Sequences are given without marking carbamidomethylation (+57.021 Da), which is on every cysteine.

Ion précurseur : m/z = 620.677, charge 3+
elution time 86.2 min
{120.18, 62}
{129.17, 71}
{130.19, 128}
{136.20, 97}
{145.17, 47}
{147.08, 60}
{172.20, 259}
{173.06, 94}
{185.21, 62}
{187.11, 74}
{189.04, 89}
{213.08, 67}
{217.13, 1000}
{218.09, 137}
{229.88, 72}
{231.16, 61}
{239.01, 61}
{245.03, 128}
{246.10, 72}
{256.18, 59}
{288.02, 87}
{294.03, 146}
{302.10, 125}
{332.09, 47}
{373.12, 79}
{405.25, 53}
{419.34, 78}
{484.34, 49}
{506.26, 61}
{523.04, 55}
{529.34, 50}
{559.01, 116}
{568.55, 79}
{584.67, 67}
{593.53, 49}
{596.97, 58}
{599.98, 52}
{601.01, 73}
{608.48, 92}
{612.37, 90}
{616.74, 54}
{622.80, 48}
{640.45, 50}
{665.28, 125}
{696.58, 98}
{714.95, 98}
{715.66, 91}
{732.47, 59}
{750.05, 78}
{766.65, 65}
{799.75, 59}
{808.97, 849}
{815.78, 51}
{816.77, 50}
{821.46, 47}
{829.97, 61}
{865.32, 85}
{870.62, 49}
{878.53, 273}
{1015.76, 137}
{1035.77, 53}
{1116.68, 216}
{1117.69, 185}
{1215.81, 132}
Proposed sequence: MIGMVLVTHGLLATEFK - 99%
Chemical formula: C85H142N20O22S2
Explained intensity: 44%
Bond coverage: 11 of 16
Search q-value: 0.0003
Taxon: Methylorubrum extorquens
Residues the ladder does not order: M4-V5, L11-E15
Fragment annotation: 147.08 y1 | 294.03 y2 | 821.46 y7 | 878.53 y8 | 1015.76 y9 | 1116.68 y10 | 559.01 y10^2 | 1215.81 y11 | 608.48 y11^2 | 665.28 y12^2 | 865.32 y16^2 | 245.03 b2 | 302.10 b3 | 129.17 y1-H2O | 130.19 y1-NH3 | 506.26 y4-H2O | 217.13 a2 | 120.18 immonium F | 1117.69 y10 M+1

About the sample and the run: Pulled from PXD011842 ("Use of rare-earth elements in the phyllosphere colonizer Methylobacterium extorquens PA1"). Sample source (organism): Methylorubrum extorquens PA1. Experimental condition: strain: PA1; material: bacterial cells. Proteolysis was carried out with trypsin. Acquired on Orbitrap Fusion with HCD. MS2 resolution: low (0.5 m/z tolerance).